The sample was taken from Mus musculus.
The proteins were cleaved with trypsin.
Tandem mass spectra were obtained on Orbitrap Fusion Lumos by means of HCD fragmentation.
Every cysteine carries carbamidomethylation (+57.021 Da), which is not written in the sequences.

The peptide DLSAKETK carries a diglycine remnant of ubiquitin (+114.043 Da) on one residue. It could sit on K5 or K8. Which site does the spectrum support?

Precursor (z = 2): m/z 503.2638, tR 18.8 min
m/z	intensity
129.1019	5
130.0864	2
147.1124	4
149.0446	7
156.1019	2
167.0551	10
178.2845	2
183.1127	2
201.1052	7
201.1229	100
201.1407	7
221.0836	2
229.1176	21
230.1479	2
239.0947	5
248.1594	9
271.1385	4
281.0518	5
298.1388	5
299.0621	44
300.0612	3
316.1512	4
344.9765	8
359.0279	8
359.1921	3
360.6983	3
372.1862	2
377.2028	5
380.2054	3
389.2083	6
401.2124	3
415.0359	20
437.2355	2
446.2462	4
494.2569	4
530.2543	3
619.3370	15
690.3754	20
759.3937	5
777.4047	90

K5 fits y1 at 147.1124, y2 at 248.1594 and y3 at 377.2028; the alternative, K8, fails to. The modification is assigned to K5: DLSAK[GG]ETK.

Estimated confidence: 0.99
Peak assignments:
129.1019 → y1-H2O
130.0864 → y1-NH3
147.1124 → y1
201.1229 → a2
229.1176 → b2
230.1479 → y2-H2O
248.1594 → y2
298.1388 → b3-H2O
316.1512 → b3
359.1921 → y3-H2O
372.1862 → internal-K[GG]E
377.2028 → y3
380.2054 → y6-H2O++
389.2083 → y6++
401.2124 → internal-SAK[GG]
437.2355 → y7-NH3++
494.2569 → prec-H2O++
530.2543 → internal-SAK[GG]E
619.3370 → y4
690.3754 → y5
759.3937 → y6-H2O
777.4047 → y6